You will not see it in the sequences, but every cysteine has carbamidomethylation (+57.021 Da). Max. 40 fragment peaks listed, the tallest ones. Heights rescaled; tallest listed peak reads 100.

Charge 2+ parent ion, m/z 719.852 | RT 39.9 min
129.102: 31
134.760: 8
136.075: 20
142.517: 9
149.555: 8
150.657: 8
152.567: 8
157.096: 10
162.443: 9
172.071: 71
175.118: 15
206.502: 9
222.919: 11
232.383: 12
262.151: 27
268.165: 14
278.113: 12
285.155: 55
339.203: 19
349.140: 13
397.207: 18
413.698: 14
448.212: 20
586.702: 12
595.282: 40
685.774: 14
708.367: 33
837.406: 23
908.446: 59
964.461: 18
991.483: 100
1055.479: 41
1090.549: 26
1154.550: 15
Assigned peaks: y(1) +R (175.118), y(2) +S (262.151), y(4) +GE (448.212), y(5) +F (595.282), y(6) +I (708.367), y(7) +E (837.406), y(8) +A (908.446), y(9) +M[+15.9949] (1055.479), y(10) +V (1154.550), b(2) +GN (172.071), b(3) +L (285.155), b(9) (991.483), y(10)-CH4SO (1090.549)
Peptide: GNLVM[+15.9949]AEIFGESR
Confidence in the match: firm, 99%
Mods: oxidation on M5
Monoisotopic mass: 1437.6922 Da
Intensity explained: 66%
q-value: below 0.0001
Protein match: Tetratricopeptide repeat protein (Fjoh_0660, A5FM68)
Protein positions: 507-519
Protein's organism: Flavobacterium johnsoniae

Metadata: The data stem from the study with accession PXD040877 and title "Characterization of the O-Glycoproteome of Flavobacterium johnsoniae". organism=Flavobacterium johnsoniae UW101. Sample conditions: strain: UW101; extract: SDS-PAGE gel bands, trypsin digest. The proteins had been digested by trypsin. These spectra were measured on Orbitrap Fusion Lumos.